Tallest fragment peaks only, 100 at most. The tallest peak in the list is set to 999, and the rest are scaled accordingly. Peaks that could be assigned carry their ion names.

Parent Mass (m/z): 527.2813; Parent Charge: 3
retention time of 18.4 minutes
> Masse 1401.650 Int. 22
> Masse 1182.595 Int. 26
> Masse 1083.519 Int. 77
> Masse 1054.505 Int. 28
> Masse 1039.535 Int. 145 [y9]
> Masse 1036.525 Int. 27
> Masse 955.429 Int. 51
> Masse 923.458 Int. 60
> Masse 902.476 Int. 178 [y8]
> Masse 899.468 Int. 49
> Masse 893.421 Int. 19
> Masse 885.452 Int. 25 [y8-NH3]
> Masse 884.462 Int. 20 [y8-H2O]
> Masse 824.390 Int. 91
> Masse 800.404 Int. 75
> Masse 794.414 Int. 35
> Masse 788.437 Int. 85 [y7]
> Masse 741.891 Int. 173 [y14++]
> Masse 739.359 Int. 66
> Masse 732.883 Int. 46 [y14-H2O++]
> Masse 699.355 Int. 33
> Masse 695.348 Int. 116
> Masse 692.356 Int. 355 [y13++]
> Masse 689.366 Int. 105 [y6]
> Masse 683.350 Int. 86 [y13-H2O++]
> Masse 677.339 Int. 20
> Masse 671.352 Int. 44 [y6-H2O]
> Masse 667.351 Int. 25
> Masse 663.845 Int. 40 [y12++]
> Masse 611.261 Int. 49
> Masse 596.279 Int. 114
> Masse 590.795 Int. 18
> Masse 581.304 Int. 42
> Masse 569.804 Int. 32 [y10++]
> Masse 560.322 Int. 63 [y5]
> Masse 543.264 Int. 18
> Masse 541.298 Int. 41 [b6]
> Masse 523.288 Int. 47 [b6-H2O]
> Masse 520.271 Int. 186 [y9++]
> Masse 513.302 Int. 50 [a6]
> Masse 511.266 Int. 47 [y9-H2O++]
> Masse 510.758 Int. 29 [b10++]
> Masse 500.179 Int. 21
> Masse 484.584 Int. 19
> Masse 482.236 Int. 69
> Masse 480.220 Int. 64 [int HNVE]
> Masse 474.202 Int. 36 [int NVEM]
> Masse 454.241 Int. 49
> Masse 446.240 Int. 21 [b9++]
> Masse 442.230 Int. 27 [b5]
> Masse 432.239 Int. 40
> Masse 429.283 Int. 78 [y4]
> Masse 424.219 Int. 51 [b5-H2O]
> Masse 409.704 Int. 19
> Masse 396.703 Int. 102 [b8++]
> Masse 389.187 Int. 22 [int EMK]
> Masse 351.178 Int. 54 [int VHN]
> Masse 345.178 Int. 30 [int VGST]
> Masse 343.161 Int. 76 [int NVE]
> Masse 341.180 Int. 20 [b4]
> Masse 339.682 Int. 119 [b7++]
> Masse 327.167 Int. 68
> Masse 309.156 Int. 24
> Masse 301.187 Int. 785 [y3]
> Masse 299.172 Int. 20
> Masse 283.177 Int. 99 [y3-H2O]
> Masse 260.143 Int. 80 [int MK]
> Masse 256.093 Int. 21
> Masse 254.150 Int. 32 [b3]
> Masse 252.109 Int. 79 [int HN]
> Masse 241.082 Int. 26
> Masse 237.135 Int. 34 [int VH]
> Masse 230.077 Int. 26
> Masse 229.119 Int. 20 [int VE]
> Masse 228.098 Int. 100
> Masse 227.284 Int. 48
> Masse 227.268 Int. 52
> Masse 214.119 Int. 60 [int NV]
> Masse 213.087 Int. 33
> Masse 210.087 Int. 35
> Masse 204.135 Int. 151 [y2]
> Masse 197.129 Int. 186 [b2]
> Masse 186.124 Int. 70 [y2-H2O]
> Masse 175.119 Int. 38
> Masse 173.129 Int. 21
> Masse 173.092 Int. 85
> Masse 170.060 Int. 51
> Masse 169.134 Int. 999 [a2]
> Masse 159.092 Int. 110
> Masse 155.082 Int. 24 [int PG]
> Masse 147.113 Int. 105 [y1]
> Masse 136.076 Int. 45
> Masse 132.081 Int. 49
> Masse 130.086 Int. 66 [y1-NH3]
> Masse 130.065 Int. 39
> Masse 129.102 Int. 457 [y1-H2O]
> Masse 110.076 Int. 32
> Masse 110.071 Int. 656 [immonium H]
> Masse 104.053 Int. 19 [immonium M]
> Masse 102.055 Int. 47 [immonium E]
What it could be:
1. PVGSTVHNVEMKPGK	99%
Elemental formula: C68H114N20O21S; Calculated mass: 1578.8188 Da; Precursor mass error: +2.1 ppm; Cleavages seen: 14 of 14; Stretches of unproven order: none

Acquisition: Digestion: trypsin. Which fragmentation method? HCD.